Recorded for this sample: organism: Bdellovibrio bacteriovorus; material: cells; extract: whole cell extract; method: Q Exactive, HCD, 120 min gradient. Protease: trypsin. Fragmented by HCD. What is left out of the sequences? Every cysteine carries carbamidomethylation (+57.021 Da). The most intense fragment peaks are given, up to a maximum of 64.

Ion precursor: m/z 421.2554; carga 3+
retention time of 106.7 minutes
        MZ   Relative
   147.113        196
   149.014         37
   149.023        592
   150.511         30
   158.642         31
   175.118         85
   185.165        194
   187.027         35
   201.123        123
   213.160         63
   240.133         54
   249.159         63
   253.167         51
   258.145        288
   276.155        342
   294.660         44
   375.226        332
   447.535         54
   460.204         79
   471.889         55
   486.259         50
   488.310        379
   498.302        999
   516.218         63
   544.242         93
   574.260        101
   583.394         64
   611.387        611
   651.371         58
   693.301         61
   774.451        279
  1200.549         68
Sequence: LRLDLYLVEK
Chance of being right: 99%
Mods: none; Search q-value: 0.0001; Source protein: TlyA family rRNA (Cytidine-2'-O)-methyltransferase (B9G79_17320, A0A1Z3NCM3); Location: 5-14; Taxon: Bdellovibrio bacteriovorus; Residues the ladder does not order: L1-D4
Explained peaks:
- 147.113: y1
- 185.165: LV-28 internal
- 213.160: LV internal
- 253.167: b2-17
- 258.145: y2-18
- 276.155: y2
- 375.226: y3
- 488.310: y4
- 498.302: b4
- 583.394: a5
- 611.387: b5
- 651.371: y5
- 774.451: b6